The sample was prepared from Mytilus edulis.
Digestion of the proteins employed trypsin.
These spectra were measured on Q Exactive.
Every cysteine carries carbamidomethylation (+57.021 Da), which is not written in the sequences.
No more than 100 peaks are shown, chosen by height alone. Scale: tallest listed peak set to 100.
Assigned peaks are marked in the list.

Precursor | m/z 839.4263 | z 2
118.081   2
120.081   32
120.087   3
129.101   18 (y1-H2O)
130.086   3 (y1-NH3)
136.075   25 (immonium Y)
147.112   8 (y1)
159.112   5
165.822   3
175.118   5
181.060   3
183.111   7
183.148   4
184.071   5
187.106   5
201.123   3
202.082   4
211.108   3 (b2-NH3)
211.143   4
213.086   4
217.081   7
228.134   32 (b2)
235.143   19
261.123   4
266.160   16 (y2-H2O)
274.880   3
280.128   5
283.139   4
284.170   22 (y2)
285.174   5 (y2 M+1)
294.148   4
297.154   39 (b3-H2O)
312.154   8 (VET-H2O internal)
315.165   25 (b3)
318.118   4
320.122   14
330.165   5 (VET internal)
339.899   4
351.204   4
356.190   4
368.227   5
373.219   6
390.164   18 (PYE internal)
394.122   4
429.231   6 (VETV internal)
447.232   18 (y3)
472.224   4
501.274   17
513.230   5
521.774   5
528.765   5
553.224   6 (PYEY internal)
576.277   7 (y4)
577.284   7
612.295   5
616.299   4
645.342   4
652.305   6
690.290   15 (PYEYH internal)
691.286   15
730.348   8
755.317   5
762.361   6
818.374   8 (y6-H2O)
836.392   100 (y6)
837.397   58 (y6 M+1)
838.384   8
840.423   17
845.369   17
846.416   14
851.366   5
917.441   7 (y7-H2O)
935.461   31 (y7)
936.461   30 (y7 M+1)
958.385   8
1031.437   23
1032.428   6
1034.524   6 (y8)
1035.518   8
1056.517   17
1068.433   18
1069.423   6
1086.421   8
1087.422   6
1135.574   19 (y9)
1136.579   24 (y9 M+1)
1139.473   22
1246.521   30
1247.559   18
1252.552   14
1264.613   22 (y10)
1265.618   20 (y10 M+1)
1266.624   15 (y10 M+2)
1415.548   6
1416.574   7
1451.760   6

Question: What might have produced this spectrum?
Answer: LNSVETVVPYEYHK
Confidence: very strong

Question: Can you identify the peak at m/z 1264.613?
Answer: The ion y10 gives the peak at m/z 1264.613; it corresponds to the last 10 residues (ETVVPYEYHK), charge 1+.